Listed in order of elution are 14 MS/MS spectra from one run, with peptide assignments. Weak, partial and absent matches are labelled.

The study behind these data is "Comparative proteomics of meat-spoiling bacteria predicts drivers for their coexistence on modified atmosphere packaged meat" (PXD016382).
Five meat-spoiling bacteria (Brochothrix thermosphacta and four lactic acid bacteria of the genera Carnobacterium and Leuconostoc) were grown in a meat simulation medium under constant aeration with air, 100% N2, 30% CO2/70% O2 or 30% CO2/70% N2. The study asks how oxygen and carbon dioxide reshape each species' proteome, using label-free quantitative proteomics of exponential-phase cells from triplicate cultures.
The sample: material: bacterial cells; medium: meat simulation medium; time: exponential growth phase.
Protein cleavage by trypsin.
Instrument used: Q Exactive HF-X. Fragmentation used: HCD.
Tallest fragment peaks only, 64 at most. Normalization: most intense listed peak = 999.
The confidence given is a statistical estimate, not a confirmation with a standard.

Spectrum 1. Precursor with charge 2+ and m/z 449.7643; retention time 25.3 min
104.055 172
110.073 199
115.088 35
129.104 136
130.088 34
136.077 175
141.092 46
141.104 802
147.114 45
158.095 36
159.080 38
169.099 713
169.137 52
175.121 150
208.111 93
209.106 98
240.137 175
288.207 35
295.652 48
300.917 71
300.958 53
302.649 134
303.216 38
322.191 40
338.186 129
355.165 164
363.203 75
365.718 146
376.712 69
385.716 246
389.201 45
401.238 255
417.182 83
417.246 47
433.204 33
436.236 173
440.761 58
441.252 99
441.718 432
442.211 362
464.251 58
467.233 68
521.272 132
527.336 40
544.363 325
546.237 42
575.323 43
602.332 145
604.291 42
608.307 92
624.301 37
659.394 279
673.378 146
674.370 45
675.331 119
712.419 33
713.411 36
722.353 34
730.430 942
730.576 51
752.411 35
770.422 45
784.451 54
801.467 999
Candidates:
* [Gln->pyro-Glu]-QKDQRIK	moderate
Measured neutral mass: 897.514 Da
Peak labels:
mz,ion
129.10,y1-H2O
130.09,y1-NH3
147.11,y1
240.14,b2
355.17,b3
376.71,b6++
440.76,precursor-H2O++
441.25,precursor-NH3++
527.34,y4-NH3
544.36,y4
659.39,y5
752.41,b6
Probable co-eluting peptide: HALNMGNSGTSTR, 3+, precursor 449.22. Ions: y1 175.12, b2 209.11, b3 322.19, y3 363.20, b4 436.24, y4 464.25, y5 521.27, y6 608.31, b6 624.30, y7 722.35

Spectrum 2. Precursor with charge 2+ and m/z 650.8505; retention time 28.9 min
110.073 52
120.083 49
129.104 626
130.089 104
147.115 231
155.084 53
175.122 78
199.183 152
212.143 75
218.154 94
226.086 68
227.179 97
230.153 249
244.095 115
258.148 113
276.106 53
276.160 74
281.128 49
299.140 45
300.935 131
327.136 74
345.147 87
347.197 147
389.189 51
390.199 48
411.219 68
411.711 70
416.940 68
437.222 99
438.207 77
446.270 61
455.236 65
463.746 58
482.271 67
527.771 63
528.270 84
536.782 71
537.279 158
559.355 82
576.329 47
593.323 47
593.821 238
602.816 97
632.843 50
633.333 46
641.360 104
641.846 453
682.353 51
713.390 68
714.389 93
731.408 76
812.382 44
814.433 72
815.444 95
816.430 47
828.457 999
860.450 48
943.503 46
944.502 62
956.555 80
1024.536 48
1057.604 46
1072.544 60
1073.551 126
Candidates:
* ENTKPGDIVAEK	very high
Molecular formula: C55H93N15O21
Precursor mass error: +14.9 ppm
Cleavages seen: 9 of 11
Measured neutral mass: 1299.686 Da
Stretches of unproven order: E1-N2, G6-D7
Peak labels:
mz,ion
129.10,y1-H2O
130.09,y1-NH3
147.12,y1
226.09,b2-H2O
244.10,b2
258.15,y2-H2O
276.16,y2
327.14,b3-H2O
345.15,b3
347.20,y3
446.27,y4
455.24,b4-H2O
482.27,int(PGDIV)
559.36,y5
641.85,precursor-H2O++
713.39,y7-H2O
731.41,y7
828.46,y8
956.56,y9
1057.60,y10

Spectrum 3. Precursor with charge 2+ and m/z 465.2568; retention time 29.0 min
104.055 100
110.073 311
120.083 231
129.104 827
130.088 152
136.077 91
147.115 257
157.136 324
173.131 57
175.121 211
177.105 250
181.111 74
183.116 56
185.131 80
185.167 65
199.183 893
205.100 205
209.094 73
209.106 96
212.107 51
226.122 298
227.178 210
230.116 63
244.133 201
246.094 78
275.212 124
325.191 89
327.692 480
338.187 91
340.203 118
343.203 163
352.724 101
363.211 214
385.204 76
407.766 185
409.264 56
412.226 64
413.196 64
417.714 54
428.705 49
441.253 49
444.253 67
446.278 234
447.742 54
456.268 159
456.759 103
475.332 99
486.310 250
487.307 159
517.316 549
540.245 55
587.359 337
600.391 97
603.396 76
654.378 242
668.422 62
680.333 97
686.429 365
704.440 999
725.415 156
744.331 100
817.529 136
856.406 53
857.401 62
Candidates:
* GFAHASALR	very high
Molecular formula: C41H64N14O11
Precursor mass error: +12.0 ppm
Cleavages seen: 5 of 8
Measured neutral mass: 928.499 Da
Stretches of unproven order: G1-F2, S6-L8
Peak labels:
mz,ion
110.07,imm(H)
120.08,imm(F)
175.12,y1
177.11,a2
205.10,b2
212.11,int(ASA-H2O)
230.12,int(ASA)
327.69,y6++
343.20,int(ASAL)
363.21,y7++
385.20,a4
413.20,b4
446.28,y4
517.32,y5
654.38,y6
725.42,y7

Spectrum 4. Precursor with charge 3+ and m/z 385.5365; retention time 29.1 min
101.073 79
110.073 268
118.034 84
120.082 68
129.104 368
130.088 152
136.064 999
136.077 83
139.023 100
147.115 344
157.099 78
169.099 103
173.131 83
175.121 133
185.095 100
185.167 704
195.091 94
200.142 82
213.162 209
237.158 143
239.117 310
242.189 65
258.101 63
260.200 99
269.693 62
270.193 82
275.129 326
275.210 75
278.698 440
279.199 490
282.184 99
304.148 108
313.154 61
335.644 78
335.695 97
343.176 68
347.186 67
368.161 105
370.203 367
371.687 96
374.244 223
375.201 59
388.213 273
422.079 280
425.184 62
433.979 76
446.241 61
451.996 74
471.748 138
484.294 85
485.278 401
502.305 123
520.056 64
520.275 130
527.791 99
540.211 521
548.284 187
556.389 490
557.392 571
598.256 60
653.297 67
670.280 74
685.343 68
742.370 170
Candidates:
* THEGDLQNLK	very high
Molecular formula: C48H79N15O18
Precursor mass error: +12.9 ppm
Cleavages seen: 8 of 9
Measured neutral mass: 1153.588 Da
Stretches of unproven order: T1-H2
Peak labels:
mz,ion
101.07,imm(Q)
110.07,imm(H)
129.10,y1-H2O
130.09,y1-NH3
147.12,y1
239.12,b2
242.19,y2-H2O
260.20,y2
368.16,b3
374.24,y3
425.18,b4
484.29,y4-H2O
485.28,y4-NH3
502.31,y4
540.21,b5
653.30,b6

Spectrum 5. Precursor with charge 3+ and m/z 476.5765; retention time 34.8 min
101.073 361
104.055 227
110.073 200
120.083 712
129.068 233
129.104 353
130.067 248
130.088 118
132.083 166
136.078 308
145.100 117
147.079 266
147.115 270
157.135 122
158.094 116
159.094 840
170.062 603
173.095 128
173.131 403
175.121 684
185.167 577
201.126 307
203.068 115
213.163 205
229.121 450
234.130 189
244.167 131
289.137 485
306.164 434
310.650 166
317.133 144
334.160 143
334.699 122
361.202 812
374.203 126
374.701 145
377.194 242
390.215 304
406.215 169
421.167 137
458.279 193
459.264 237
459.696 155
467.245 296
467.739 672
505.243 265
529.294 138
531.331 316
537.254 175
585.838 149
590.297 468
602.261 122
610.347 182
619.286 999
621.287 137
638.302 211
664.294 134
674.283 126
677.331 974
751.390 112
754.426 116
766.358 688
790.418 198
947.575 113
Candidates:
* KYNMTLSDSNVR	very high
Molecular formula: C59H98N18O21S
Precursor mass error: +14.1 ppm
Cleavages seen: 6 of 11
Measured neutral mass: 1426.708 Da
Stretches of unproven order: K1-N3, D8-V11
Peak labels:
mz,ion
104.06,imm(M)
136.08,imm(Y)
158.09,y1-NH3
175.12,y1
310.65,b5-H2O++
406.22,b3
537.25,b4
590.30,y5
638.30,b5
677.33,y6
751.39,b6
790.42,y7
Probable co-eluting peptide: WFNDSQR, 2+, precursor 476.72. Ions: b2 334.16, y3 390.22, y4 505.24, y5 619.29, y6 766.36

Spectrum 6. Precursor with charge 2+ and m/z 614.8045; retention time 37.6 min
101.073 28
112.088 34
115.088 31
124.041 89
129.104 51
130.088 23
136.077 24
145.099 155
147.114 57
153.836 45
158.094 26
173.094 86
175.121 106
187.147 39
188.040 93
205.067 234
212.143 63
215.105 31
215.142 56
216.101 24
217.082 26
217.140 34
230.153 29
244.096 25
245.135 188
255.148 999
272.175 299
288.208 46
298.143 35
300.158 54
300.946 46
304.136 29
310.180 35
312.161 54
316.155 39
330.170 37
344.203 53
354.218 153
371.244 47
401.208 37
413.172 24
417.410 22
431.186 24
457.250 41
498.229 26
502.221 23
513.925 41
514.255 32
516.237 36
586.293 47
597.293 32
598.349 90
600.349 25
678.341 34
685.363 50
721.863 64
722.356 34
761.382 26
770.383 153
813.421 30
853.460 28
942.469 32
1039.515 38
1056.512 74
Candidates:
* TANEQVEFYK	high
Molecular formula: C55H81N13O19
Precursor mass error: +14.1 ppm
Cleavages seen: 8 of 9
Measured neutral mass: 1227.594 Da
Stretches of unproven order: T1-A2
Peak labels:
mz,ion
101.07,imm(Q)
129.10,y1-H2O
130.09,y1-NH3
136.08,imm(Y)
145.10,a2
147.11,y1
173.09,b2
310.18,y2
457.25,y3
586.29,y4
685.36,y5
813.42,y6
942.47,y7
1056.51,y8

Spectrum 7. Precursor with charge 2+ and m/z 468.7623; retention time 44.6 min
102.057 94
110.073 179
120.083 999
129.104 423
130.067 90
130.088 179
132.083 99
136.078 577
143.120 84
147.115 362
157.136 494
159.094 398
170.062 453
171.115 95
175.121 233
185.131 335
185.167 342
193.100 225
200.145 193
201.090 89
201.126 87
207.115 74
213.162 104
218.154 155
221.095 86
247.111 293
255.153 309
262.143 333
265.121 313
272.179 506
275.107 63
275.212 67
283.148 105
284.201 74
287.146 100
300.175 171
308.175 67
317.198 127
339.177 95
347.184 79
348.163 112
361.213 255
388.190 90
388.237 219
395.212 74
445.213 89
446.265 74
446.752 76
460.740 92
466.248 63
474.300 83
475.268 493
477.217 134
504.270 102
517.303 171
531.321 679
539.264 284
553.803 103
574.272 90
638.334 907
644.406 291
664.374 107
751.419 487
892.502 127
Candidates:
* EYLGLVDK	very high
Molecular formula: C43H69N9O14
Precursor mass error: +14.6 ppm
Cleavages seen: 6 of 7
Measured neutral mass: 935.510 Da
Stretches of unproven order: E1-Y2
Peak labels:
mz,ion
102.06,a1
129.10,y1-H2O
130.09,y1-NH3
136.08,imm(Y)
147.12,y1
262.14,y2
265.12,a2
275.11,b2-H2O
284.20,int(LGL)
361.21,y3
388.19,b3-H2O
445.21,b4-H2O
474.30,y4
531.32,y5
644.41,y6
Probable co-eluting peptide: GIHSFYNLSAAAR, 3+, precursor 469.58. Ions: b2 171.12, y1 175.12, b3 308.18, y3 317.20, y4 388.24, b4 395.21, y5 475.27

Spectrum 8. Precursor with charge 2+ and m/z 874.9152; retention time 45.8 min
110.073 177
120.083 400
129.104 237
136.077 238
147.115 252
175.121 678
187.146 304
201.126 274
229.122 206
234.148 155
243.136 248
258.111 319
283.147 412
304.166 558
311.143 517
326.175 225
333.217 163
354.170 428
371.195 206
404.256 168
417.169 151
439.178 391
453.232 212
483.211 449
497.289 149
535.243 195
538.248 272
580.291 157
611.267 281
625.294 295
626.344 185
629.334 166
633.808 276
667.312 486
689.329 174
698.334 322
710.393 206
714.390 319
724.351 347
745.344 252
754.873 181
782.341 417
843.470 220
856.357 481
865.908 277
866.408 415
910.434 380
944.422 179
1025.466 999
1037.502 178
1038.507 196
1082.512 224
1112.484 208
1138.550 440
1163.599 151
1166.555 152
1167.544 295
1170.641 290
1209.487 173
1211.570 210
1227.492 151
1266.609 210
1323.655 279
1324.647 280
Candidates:
* [Gln->pyro-Glu]-QEIEQIDKDSFEER	very high
Molecular formula: C74H113N19O30
Precursor mass error: +14.7 ppm
Cleavages seen: 10 of 13
Measured neutral mass: 1747.816 Da
Stretches of unproven order: Q1-E2, S10-E12
Peak labels:
mz,ion
120.08,imm(F)
175.12,y1
201.13,int(ID-CO)
229.12,int(ID)
243.14,int(EI)
258.11,int(EQ)
304.17,y2
326.18,a3
354.17,b3
371.20,int(IEQ)
483.21,b4
611.27,b5
625.29,y10-NH3++
633.81,y10++
667.31,y5
689.33,y11-H2O++
698.33,y11++
724.35,b6
754.87,y12++
782.34,y6
865.91,precursor-H2O++
866.41,precursor-NH3++
910.43,y7
1025.47,y8
1082.51,b9
1138.55,y9
1266.61,y10

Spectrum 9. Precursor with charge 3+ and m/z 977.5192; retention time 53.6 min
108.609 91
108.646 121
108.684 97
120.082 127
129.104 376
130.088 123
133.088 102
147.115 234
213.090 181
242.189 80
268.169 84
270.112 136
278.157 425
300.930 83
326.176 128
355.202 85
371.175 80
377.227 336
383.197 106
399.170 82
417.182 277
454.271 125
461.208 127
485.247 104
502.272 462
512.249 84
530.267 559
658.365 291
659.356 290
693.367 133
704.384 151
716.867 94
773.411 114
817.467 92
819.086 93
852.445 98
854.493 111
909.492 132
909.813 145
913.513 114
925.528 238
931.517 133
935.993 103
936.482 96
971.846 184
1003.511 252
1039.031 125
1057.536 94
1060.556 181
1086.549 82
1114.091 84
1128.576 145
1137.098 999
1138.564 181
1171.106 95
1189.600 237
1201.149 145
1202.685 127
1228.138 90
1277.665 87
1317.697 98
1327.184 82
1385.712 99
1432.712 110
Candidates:
* FGPDLKPVAPTFDIDKEENINNVVMK	very high
Molecular formula: C132H208N32O41S
Precursor mass error: +15.8 ppm
Cleavages seen: 18 of 25
Measured neutral mass: 2929.536 Da
Stretches of unproven order: F1-D4, P7-V8, P10-D13
Peak labels:
mz,ion
120.08,imm(F)
129.10,y1-H2O
130.09,y1-NH3
147.12,y1
213.09,int(PD)
242.19,int(LK)
268.17,int(PVA)
270.11,int(GPD)
278.16,y2
326.18,int(PDL)
377.23,y3
383.20,int(GPDL)
399.17,b4-H2O
417.18,b4
454.27,int(PDLK)
461.21,int(PTFD)
502.27,a5
512.25,b5-H2O
530.27,b5
658.37,b6
659.36,y11++
693.37,b13++
704.38,y6
716.87,y12++
773.41,y13++
817.47,y7
854.49,b8
925.53,b9
931.52,y8
935.99,b17++
971.85,precursor-NH3+++
1003.51,y17++
1039.03,y18++
1057.54,b19++
1060.56,y9
1114.09,b20++
1128.58,y20-NH3++
1137.10,y20++
1171.11,b21++
1189.60,y10
1201.15,y21++
1228.14,b22++
1277.67,b23++
1317.70,y11
1327.18,b24++
1385.71,b13
1432.71,y12

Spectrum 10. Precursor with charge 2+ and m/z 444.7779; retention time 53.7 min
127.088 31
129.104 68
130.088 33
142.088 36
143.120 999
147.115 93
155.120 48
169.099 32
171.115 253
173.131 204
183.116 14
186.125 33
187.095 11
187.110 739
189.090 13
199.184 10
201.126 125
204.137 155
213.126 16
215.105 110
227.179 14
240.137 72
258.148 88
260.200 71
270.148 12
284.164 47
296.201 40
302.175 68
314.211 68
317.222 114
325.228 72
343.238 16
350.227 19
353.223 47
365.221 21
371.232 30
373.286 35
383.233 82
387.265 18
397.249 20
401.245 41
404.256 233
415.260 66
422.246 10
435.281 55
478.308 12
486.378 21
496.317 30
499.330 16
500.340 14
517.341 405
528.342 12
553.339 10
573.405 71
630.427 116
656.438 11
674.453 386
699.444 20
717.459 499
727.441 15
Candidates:
* DVTSLLLK	very high
Molecular formula: C40H73N9O13
Precursor mass error: +9.5 ppm
Cleavages seen: 6 of 7
Measured neutral mass: 887.541 Da
Stretches of unproven order: S4-L5
Peak labels:
mz,ion
129.10,y1-H2O
130.09,y1-NH3
147.12,y1
187.11,a2
215.11,b2
260.20,y2
284.16,int(TSL-H2O)
296.20,int(SLL-H2O)
302.18,int(TSL)
314.21,int(SLL)
373.29,y3
387.27,y7++
401.25,int(VTSL)
415.26,int(TSLL)
573.41,y5
656.44,y6-H2O
674.45,y6
Probable co-eluting peptide: GLSILSLGK, 2+, precursor 444.29. Ions: b2 171.12, y2 204.14, b3 258.15, y3 317.22, b4 371.23, y4 404.26, y5 517.34, y6 630.43, y7 717.46

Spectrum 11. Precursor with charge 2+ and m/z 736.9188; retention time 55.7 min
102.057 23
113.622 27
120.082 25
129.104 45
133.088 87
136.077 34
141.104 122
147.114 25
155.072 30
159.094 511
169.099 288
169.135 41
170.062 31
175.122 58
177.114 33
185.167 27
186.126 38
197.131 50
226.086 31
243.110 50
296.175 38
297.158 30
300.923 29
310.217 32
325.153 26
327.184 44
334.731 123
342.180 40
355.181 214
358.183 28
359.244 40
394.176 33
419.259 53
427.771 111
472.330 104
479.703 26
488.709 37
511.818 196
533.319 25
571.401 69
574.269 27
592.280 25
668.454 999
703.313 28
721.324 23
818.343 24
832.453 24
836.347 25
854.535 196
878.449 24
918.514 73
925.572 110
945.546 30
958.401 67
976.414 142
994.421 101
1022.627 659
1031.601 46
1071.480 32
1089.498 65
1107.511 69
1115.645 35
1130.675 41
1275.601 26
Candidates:
* M[Oxidation]PIGIILLNDTEK	moderate
Measured neutral mass: 1471.823 Da
Peak labels:
mz,ion
129.10,y1-H2O
147.11,y1
358.18,b3
832.45,y7
1115.65,y10

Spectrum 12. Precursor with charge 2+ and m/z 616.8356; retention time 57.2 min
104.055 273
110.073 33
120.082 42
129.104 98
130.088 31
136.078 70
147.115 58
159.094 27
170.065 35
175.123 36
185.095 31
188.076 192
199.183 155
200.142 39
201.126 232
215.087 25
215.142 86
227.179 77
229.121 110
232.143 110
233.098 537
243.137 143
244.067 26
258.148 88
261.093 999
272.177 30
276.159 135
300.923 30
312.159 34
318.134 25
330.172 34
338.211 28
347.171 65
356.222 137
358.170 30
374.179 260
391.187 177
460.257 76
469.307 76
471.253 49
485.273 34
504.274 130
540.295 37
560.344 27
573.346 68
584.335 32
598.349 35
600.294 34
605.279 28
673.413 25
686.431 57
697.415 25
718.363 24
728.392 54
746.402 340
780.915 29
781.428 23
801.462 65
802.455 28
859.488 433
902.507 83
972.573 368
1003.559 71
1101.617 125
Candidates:
* MEIIELIDEK	very high
Molecular formula: C54H93N11O19S
Precursor mass error: +15.9 ppm
Cleavages seen: 8 of 9
Measured neutral mass: 1231.657 Da
Stretches of unproven order: E5-L6
Peak labels:
mz,ion
104.06,imm(M)
129.10,y1-H2O
130.09,y1-NH3
147.12,y1
199.18,int(II-CO)
201.13,int(ID-CO)
215.14,int(EI-CO)
227.18,int(II)
229.12,int(ID)
233.10,a2
243.14,int(EI)
258.15,y2-H2O
261.09,b2
276.16,y2
338.21,int(EII-H2O)
356.22,int(EII)
374.18,b3
391.19,y3
469.31,int(IIEL)
471.25,int(ELID)
504.27,y4
728.39,y6-H2O
746.40,y6
859.49,y7
972.57,y8
1101.62,y9

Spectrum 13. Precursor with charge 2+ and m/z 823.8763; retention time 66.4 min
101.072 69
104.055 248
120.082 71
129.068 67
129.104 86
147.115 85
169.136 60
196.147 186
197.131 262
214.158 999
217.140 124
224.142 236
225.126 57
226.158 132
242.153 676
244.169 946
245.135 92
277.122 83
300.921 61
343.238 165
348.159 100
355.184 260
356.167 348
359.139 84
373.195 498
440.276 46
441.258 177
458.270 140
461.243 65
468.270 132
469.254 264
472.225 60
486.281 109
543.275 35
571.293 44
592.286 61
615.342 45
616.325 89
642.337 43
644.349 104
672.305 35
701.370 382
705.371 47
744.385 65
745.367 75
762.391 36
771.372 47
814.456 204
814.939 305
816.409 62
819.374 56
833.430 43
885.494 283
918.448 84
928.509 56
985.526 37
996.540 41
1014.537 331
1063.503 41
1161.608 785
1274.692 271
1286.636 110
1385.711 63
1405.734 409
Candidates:
* QSVFDMMNFWVDK	low
Measured neutral mass: 1645.738 Da
Peak labels:
mz,ion
101.07,a1
104.06,imm(M)
120.08,imm(F)
129.10,y1-H2O
147.12,y1

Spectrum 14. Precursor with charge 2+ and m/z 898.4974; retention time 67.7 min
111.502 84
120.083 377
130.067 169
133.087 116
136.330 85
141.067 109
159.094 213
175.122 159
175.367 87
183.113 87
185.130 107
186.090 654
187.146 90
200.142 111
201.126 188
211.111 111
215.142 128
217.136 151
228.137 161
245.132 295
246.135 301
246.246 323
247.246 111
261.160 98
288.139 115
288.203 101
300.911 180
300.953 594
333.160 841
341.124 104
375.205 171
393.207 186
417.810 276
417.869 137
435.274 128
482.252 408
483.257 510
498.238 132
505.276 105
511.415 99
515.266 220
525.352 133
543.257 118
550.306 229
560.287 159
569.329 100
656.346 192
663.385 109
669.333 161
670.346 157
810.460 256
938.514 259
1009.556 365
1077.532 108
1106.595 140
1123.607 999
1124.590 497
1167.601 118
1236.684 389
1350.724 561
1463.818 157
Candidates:
* ANFLNINAQFIDFLR	high
Molecular formula: C84H126N22O22
Precursor mass error: +21.4 ppm
Cleavages seen: 13 of 14
Measured neutral mass: 1794.980 Da
Stretches of unproven order: A1-N2
Peak labels:
mz,ion
120.08,imm(F)
175.12,y1
186.09,b2
200.14,int(LN-CO)
228.14,int(LN)
261.16,int(FL)
288.20,y2
333.16,b3
375.21,int(NFL)
435.27,y3
505.28,y8++
543.26,b5-NH3
550.31,y4
560.29,b5
656.35,b6-NH3
663.39,y5
810.46,y6
938.51,y7
1009.56,y8
1123.61,y9
1236.68,y10
1350.72,y11
1463.82,y12